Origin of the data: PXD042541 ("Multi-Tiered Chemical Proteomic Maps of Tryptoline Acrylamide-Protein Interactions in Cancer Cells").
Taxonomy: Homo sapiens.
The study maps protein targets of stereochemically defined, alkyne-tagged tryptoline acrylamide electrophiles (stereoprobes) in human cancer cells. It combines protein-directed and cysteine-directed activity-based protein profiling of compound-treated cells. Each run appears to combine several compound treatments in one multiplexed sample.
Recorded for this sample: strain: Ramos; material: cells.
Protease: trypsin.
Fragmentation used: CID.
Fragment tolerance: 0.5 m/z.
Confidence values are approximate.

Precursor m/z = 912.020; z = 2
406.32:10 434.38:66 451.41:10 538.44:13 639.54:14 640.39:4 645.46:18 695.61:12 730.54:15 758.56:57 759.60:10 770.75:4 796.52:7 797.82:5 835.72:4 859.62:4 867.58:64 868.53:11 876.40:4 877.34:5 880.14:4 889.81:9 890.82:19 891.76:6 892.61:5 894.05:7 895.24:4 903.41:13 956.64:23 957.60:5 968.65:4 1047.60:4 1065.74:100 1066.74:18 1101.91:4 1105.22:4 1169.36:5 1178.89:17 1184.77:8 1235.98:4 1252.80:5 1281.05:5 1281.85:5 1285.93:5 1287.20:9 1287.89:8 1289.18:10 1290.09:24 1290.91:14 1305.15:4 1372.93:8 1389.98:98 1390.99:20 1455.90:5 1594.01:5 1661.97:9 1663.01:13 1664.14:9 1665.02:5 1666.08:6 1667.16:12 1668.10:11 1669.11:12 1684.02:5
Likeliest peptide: [TMTpro]-EPNLPTPMTSK[TMTpro] - 99%
Modified residues: a TMTpro tag on the N-terminus and a TMTpro tag on K11
Chemical formula: C68[13C]14H137N15[15N]4O24S
Monoisotopic mass: 1822.0156 Da
Bonds covered: 9 of 10
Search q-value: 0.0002
Protein: Trinucleotide repeat-containing gene 6B protein (TNRC6B, Q9UPQ9)
Taxon: Homo sapiens
Peak annotations:
406.32 10 a1
434.38 66 b1
451.41 10 y1
538.44 13 y2
639.54 14 y3
640.39 4 y3 isotope
645.46 18 b3
695.61 12 y10++
730.54 15 a4
758.56 57 b4
759.60 10 b4 isotope
770.75 4 y4
796.52 7 ?
797.82 5 ?
835.72 4 ?
859.62 4 ?
867.58 64 y5
868.53 11 y5 isotope
876.40 4 ?
877.34 5 ?
880.14 4 ?
889.81 9 ?
890.82 19 ?
891.76 6 ?
892.61 5 ?
894.05 7 ?
895.24 4 ?
903.41 13 p-H2O++
956.64 23 b6
957.60 5 b6 isotope
968.65 4 y6
1047.60 4 y7-H2O
1065.74 100 y7
1066.74 18 y7 isotope
1101.91 4 ?
1105.22 4 ?
1169.36 5 ?
1178.89 17 y8
1184.77 8 b8
1235.98 4 ?
1252.80 5 ?
1281.05 5 ?
1281.85 5 ?
1285.93 5 b9
1287.20 9 ?
1287.89 8 ?
1289.18 10 ?
1290.09 24 ?
1290.91 14 ?
1305.15 4 ?
1372.93 8 ?
1389.98 98 y10
1390.99 20 y10 isotope
1455.90 5 ?
1594.01 5 ?
1661.97 9 ?
1663.01 13 ?
1664.14 9 ?
1665.02 5 ?
1666.08 6 ?
1667.16 12 ?
1668.10 11 ?
1669.11 12 ?
1684.02 5 ?